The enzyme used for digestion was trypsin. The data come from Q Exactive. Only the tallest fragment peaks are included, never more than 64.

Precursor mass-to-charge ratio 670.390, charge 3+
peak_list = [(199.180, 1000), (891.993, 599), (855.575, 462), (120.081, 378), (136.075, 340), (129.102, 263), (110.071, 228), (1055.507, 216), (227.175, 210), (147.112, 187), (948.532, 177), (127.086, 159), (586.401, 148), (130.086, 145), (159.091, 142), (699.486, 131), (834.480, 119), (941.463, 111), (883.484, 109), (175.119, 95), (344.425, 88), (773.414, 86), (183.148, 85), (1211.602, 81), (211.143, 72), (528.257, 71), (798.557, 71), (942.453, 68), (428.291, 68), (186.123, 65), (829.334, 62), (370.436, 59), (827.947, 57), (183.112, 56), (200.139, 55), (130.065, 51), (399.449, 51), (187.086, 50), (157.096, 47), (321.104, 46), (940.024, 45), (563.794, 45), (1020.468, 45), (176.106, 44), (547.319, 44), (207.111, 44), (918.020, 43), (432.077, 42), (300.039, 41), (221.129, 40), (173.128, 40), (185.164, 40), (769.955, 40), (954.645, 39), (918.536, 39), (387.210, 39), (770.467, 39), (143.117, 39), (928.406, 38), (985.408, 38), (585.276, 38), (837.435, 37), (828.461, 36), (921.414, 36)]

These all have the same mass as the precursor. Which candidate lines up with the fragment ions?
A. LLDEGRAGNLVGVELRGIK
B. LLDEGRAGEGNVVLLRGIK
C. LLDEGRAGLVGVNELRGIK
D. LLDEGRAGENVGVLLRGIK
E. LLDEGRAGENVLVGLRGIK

Option D. Matching b and y ions: 8 for A, 12 for B, 8 for C, 15 for D and 13 for E.

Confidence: very high
Marked peaks: y1-H2O+ (129.102); y1-NH3+ (130.086); y1+ (147.112); VG internal (157.096); a2+ (199.180); b2+ (227.175); y8++ (428.291); y5+ (586.401); y6+ (699.486); y15++ (769.955); y7+ (798.557); y16++ (834.480); y8+ (855.575); y17-NH3++ (883.484); y17++ (891.993); y18-NH3++ (940.024); b9+ (941.463); y18++ (948.532); y9+ (954.645); b10+ (1055.507); b12+ (1211.602)